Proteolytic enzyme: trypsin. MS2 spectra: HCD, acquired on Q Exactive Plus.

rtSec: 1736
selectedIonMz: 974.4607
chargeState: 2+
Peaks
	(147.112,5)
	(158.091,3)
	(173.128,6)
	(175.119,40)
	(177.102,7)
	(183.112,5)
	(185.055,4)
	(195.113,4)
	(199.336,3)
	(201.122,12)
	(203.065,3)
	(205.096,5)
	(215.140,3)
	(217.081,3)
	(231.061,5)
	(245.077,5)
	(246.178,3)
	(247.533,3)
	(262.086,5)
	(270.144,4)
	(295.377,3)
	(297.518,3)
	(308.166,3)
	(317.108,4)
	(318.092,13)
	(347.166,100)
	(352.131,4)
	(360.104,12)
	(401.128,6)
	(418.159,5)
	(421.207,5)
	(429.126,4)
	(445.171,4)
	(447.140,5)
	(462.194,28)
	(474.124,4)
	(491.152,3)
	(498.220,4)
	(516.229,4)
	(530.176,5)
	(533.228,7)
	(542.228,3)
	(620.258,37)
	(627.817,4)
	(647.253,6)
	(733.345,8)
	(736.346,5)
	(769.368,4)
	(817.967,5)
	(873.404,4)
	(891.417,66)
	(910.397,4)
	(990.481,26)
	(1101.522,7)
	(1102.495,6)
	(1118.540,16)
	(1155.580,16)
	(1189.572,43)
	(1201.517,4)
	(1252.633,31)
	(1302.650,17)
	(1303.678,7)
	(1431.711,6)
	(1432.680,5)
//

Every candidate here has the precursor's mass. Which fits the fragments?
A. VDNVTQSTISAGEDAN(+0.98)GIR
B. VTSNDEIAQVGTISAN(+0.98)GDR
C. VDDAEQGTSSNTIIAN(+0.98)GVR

B
The b and y ion matches total 1 for A, 13 for B and 1 for C.

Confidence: 90%
Ion assignments: 175.119 is y(1), 347.166 is y(3), 462.194 is y(4), 533.228 is y(5), 620.258 is y(6), 733.345 is y(7), 891.417 is y(9), 990.481 is y(10), 1118.540 is y(11), 1189.572 is y(12), 1302.650 is y(13), 1431.711 is y(14), 201.122 is b(2), 158.091 is y(1)-NH3, 445.171 is y(4)-NH3, 873.404 is y(9)-H2O, 1101.522 is y(11)-NH3, 183.112 is b(2)-H2O, 270.144 is b(3)-H2O, 173.128 is a(2), 215.140 is TI internal, 217.081 is DE-CO internal, 245.077 is DE internal, 317.108 is SND internal, 418.159 is TSND internal